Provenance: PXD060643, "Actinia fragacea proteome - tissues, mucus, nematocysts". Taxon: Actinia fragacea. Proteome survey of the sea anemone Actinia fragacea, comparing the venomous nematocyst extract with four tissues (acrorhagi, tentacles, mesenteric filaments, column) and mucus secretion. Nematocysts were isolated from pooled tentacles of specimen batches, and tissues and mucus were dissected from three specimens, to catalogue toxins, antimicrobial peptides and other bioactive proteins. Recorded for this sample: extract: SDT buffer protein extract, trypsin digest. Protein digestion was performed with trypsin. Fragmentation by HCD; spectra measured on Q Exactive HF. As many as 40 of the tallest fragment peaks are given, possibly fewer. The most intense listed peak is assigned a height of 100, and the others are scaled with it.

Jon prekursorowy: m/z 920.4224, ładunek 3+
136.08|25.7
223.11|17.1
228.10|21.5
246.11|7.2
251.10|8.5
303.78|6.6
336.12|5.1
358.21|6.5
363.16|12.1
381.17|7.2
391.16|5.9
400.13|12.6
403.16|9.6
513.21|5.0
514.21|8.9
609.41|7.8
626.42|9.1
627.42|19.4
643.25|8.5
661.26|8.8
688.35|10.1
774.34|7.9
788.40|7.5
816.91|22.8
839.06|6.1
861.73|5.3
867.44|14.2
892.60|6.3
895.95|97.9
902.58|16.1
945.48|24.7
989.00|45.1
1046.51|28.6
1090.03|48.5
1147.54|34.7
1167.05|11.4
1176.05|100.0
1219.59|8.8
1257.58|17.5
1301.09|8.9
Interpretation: ASSYGDSDSVGTGSIRPASAASESVTGSR
Certainty: almost certain, 99%
PTMs: none; Formula: C110H179N35O48; Calculated monoisotopic mass: 2758.2642 Da; Backbone bonds with an ion: 14 of 28; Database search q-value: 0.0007; Precursor neutral mass: 2758.245 Da; Order not shown by the fragments: A1-S2, S14-I15, P17-R29
Ions assigned:
* 136.08 = immonium Y
* 223.11 = int(SY-CO)
* 228.10 = b3-H2O
* 246.11 = b3
* 251.10 = int(SY)
* 336.12 = int(YGD)
* 391.16 = b4-H2O
* 688.35 = y14++
* 788.40 = y16++
* 816.91 = y17++
* 867.44 = y18++
* 895.95 = y19++
* 945.48 = y20++
* 989.00 = y21++
* 1046.51 = y22++
* 1090.03 = y23++
* 1147.54 = y24++
* 1167.05 = y25-H2O++
* 1176.05 = y25++
* 1219.59 = y13
* 1257.58 = y26++
* 1301.09 = y27++